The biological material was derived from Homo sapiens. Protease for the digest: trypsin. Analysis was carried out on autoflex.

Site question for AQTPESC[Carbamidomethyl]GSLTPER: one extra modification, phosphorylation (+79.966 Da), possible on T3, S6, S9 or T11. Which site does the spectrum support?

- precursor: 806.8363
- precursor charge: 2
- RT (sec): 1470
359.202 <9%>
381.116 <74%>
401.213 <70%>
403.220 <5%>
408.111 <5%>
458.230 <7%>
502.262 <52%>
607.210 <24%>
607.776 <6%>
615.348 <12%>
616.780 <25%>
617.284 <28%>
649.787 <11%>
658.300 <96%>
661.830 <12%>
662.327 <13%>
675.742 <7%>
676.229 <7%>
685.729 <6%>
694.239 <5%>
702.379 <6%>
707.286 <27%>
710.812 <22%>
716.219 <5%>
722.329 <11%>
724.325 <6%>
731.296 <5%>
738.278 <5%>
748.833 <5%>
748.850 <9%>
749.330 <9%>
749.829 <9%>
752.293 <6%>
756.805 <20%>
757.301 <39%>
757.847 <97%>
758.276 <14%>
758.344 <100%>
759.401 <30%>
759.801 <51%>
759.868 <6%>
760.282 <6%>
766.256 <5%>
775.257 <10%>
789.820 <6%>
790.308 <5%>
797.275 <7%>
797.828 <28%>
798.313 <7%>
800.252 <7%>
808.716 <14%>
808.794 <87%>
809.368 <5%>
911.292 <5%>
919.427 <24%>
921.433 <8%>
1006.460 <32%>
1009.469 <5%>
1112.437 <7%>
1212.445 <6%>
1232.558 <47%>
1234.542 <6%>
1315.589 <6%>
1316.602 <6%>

Evidence: b3 at 381.116, y9 at 1006.460 and y11 at 1232.558. Fits T3. Does not fit S6. Looking at b3 at 381.116, y9 at 1006.460 and y11 at 1232.558, the match is with T3, not with S9. The ion evidence from b3 at 381.116, y4 at 502.262 and y11 at 1232.558 matches a modified T3 and not a modification on T11. Answer: T3 (AQT[Phospho]PESC[Carbamidomethyl]GSLTPER).

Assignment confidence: confident
Peak labels: {"401.213": "y3 +PER", "502.262": "y4 +T", "615.348": "y5 +L", "702.379": "y6 +S", "759.401": "y7 +G", "919.427": "y8 +C[Carbamidomethyl]", "1006.460": "y9 +S", "1232.558": "y11 +PE", "616.780": "y11^2", "707.286": "y12^2 +T[Phospho]", "381.116": "b3 +AQT[Phospho]", "607.210": "b5 +PE", "694.239": "b6 +S", "911.292": "b8 +C[Carbamidomethyl]G", "1212.445": "b11 +SLT", "607.776": "y11-H2O^2", "1315.589": "y12-H3PO4", "658.300": "y12-H3PO4^2", "722.329": "y13-H3PO4^2", "676.229": "b6-H2O", "757.847": "prec-H3PO4^2", "797.828": "prec-H2O^2", "798.313": "prec-NH3^2", "617.284": "y11^2 isotope", "758.344": "prec-H3PO4^2 isotope", "1316.602": "y12-H3PO4 isotope"}